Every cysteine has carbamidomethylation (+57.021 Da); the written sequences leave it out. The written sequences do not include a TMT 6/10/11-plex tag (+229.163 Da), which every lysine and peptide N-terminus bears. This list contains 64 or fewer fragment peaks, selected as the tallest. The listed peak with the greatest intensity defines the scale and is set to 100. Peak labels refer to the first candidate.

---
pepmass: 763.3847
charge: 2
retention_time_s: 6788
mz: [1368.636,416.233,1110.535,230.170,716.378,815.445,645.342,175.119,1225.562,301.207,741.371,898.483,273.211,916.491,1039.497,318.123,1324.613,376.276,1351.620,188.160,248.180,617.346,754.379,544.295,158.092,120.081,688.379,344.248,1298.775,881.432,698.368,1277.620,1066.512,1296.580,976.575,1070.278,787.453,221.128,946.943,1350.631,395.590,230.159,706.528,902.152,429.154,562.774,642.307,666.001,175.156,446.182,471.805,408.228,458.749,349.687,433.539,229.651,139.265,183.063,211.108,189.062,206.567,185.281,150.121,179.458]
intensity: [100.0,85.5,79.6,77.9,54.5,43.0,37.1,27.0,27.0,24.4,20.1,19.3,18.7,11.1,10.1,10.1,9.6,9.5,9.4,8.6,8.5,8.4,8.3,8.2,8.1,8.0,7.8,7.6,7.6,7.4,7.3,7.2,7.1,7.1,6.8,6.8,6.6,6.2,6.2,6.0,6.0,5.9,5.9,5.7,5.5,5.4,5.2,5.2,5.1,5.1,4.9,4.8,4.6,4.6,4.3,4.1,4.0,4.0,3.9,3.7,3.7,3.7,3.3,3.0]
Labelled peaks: 175.119 y1 +R, 881.432 y7, 1039.497 y9 +GT, 1110.535 y10 +A, 1225.562 y11 +D, 301.207 b1 +A, 416.233 b2 +D, 544.295 b4 +AG, 645.342 b5 +T, 716.378 b6 +A, 815.445 b7 +V, 916.491 b8 +T, 158.092 y1-NH3, 318.123 y2-NH3, 446.182 y3-NH3, 698.368 b6-H2O, 898.483 b8-H2O, 273.211 a1, 617.346 a5, 688.379 a6, 787.453 a7, 754.379 parent-H2O++, 120.081 Imm-F, 230.170 whole tag
Rank 1: ADAGTAVTFQCR, almost certain
Mods: only the fixed ones
Formula: C61[13C]4H105N18[15N]O21S
Mass error: -0.6 ppm
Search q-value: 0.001
Species: Homo sapiens
Neutral mass: 1524.755 Da
Residues whose order the peaks leave open: F9-C11

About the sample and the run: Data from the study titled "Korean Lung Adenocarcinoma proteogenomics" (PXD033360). Organism of origin: Homo sapiens. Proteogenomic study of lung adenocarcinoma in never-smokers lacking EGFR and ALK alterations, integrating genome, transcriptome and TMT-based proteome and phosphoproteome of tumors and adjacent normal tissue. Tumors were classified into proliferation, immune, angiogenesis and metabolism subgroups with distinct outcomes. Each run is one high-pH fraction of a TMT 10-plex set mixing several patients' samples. Protease used: trypsin. For these measurements the instrument was Q Exactive and fragmentation was done by HCD.